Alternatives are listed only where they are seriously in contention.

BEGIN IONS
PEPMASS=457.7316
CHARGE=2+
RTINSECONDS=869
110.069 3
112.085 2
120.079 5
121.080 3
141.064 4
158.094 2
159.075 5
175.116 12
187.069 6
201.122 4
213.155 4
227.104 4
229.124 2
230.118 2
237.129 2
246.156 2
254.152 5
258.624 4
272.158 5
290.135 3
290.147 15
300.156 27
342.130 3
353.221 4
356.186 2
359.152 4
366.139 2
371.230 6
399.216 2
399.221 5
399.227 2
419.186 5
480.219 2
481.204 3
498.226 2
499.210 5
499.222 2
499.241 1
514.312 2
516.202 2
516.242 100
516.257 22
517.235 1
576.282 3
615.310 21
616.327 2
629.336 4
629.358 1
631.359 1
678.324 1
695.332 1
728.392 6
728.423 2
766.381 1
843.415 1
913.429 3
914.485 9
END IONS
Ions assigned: 158.094: y1-NH3 | 159.075: a2 | 175.116: y1 | 187.069: b2 | 227.104: internal PE | 258.624: y4²⁺ | 272.158: a3 | 290.147: y2 | 300.156: b3 | 342.130: internal PED | 356.186: y6-NH3²⁺ | 371.230: a4 | 399.221: b4 | 419.186: y3 | 498.226: y4-H2O | 499.210: y4-NH3 | 516.242: y4 | 615.310: y5 | 728.392: y6 | 843.415: y7
Best hit: ADLVPEDR (99%)
Mods: none
Error: -2.0 ppm
Explained intensity: 67%
Cleavages seen: 7 of 7
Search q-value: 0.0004
Observed mass: 913.449 Da
Order not fixed by the main ion series: none

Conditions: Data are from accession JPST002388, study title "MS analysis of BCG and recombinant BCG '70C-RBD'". Proteolysis was carried out with trypsin. The instrument used was TripleTOF 5600.